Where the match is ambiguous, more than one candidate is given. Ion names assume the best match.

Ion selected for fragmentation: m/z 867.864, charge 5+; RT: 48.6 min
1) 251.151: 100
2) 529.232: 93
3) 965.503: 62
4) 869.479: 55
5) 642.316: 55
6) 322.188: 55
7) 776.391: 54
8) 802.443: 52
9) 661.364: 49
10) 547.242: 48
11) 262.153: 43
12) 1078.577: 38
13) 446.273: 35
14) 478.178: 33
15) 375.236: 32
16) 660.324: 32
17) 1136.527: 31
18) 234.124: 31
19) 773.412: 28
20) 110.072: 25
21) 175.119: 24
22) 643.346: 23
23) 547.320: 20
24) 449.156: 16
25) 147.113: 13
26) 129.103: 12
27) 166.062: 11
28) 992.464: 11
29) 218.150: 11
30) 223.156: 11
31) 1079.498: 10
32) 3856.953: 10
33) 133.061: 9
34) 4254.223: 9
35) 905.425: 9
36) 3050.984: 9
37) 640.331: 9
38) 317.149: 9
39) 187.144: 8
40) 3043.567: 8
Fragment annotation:
175.119: y1 +R
262.153: y2 +S
375.236: y3 +L
446.273: y4 +A
547.320: y5 +T
661.364: y6 +N
776.391: y7 +D
992.464: y9 +SE
1079.498: y10 +S
1136.527: y11 +G
251.151: b2 +LH
322.188: b3 +A
223.156: a2
110.072: imm H
Best hit: LHAVVETLVNHRKELALNTAQFAKSLAMLGSSEDNTALSR
Confidence: 90%
PTMs: none; Theoretical neutral mass: 4334.2805 Da; Bond coverage: 12 of 39; Species: Homo sapiens; Order not fixed by the main ion series: L1-H2, V4-L29, S32-E33

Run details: The material is from Homo sapiens. Protein digestion was performed with trypsin. How were the ions fragmented? By HCD.